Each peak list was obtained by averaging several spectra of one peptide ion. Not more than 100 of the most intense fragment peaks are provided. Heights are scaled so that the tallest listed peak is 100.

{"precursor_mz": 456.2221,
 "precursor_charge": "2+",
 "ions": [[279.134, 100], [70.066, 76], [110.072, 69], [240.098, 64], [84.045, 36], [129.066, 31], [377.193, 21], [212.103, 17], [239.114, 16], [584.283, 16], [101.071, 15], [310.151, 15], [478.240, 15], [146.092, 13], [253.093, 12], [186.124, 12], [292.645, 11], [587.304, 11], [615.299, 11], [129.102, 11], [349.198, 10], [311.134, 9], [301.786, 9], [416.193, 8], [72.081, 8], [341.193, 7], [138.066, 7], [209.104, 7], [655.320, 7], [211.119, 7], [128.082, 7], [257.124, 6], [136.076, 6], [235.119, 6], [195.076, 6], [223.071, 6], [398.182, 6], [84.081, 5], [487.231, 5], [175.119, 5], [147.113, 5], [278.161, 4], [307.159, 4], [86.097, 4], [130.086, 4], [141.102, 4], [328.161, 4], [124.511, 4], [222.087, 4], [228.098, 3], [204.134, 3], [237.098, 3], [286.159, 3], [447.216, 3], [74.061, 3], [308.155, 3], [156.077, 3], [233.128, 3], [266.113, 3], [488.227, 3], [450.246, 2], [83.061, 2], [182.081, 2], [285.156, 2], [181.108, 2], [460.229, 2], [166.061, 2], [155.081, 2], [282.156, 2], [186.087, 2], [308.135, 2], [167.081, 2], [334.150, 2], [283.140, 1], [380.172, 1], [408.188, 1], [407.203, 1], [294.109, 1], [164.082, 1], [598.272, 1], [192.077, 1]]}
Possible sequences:
* QQAPAHPY (prob. 99%)
PTMs: none | Source protein: Anaerobic glycerol-3-phosphate dehydrogenase subunit B (glpB, P13033) | Protein positions: 69-76 | Organism: Escherichia coli | Order not shown by the fragments: none
Assignments: 70.066 -> immonium P; 84.045 -> immonium Q-NH3; 101.071 -> a1; 110.072 -> immonium H; 136.076 -> immonium Y; 181.108 -> int. AH-CO; 182.081 -> y1; 209.104 -> int. AH; 235.119 -> int. HP; 239.114 -> b2-H2O; 240.098 -> b2-NH3; 257.124 -> b2; 279.134 -> y2; 292.645 -> y5++; 308.155 -> b6-H2O++; 310.151 -> b3-H2O; 311.134 -> b3-NH3; 328.161 -> b3; 377.193 -> int. APAH; 398.182 -> y3-H2O; 407.203 -> b4-H2O; 408.188 -> b4-NH3; 416.193 -> y3; 447.216 -> precursor-H2O++; 478.240 -> b5-H2O; 487.231 -> y4; 488.227 -> y4 M+1; 584.283 -> y5; 615.299 -> b6-H2O; 655.320 -> y6

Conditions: This sample is of Escherichia coli origin. Fragmented using HCD.